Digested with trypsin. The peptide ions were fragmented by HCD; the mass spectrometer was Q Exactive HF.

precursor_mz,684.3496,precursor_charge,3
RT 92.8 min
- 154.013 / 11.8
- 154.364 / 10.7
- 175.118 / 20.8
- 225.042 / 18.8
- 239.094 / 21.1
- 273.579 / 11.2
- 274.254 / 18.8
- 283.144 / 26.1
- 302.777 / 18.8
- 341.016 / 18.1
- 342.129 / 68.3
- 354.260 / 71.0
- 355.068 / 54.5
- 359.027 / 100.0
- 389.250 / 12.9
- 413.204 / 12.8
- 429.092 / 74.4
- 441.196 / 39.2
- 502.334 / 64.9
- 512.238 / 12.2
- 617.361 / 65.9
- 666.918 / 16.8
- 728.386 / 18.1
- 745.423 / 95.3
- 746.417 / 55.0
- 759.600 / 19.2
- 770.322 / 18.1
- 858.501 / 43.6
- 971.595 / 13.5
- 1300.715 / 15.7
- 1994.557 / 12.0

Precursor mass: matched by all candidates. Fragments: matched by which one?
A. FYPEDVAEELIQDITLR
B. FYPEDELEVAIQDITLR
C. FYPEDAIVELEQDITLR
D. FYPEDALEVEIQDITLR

The peptide is FYPEDVAEELIQDITLR (A). Matched b and y fragment ions: 8 for A, 6 for B, 5 for C and 6 for D.

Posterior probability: 99%
Fragment annotation: y1 (175.118), a2 (283.144), internal PED (342.129), y3 (389.250), internal PEDV (441.196), y4 (502.334), internal PEDVA (512.238), y5 (617.361), y6-17 (728.386), y6 (745.423), y7 (858.501), y8 (971.595), y11 (1300.715)